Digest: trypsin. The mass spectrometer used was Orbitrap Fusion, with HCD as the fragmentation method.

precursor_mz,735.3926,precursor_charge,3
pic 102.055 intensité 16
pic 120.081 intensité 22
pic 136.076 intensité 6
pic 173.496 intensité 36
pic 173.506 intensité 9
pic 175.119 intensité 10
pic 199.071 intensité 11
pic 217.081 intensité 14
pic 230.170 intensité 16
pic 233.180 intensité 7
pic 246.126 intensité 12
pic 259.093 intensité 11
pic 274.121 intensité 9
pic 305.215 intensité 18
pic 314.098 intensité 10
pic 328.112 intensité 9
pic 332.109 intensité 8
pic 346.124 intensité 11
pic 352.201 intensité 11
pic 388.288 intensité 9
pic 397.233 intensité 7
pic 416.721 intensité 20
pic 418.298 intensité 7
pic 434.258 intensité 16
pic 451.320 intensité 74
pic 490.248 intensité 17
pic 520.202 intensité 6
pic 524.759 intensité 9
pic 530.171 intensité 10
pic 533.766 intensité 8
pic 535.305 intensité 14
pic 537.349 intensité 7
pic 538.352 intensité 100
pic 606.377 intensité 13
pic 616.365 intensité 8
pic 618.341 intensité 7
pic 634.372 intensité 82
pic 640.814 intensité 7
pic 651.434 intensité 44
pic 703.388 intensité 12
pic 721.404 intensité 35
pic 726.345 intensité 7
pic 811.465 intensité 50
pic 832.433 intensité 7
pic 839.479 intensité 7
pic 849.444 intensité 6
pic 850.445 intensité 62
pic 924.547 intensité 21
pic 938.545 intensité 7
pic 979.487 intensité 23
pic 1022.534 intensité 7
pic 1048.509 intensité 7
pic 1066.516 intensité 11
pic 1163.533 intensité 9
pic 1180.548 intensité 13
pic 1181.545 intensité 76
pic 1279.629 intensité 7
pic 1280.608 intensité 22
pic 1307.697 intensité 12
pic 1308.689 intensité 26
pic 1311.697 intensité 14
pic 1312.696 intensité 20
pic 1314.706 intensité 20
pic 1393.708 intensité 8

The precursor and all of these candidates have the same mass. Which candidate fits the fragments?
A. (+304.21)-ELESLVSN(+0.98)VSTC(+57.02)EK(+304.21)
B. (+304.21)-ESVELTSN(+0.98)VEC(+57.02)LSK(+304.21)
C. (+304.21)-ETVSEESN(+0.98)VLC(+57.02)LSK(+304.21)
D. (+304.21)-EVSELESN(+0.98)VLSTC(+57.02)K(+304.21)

C

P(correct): 99%
Assigned peaks: 538.352: y2 | 634.372: b3 | 1181.545: b8 | 451.320: y1 | 850.445: b5 | 811.465: y4 | 651.434: y3 | 721.404: b4 | 979.487: b6 | 1280.608: b9 | 924.547: y5 | 305.215: intact tag | 434.258: b1 | 102.055: E immonium | 535.305: b2 | 217.081: SE internal | 606.377: a3 | 703.388: b4-H2O | 246.126: LC(+57.02)-CO internal | 346.124: SEE internal | 1066.516: b7 | 259.093: EE internal | 199.071: SE-H2O internal | 314.098: ESN(+0.98)-H2O internal | 1163.533: b8-H2O | 328.112: SEE-H2O internal | 274.121: LC(+57.02) internal | 1393.708: b10 | 616.365: b3-H2O | 332.109: ESN(+0.98) internal | 1048.509: b7-H2O | 832.433: b5-H2O | 397.233: y4-H2O^2+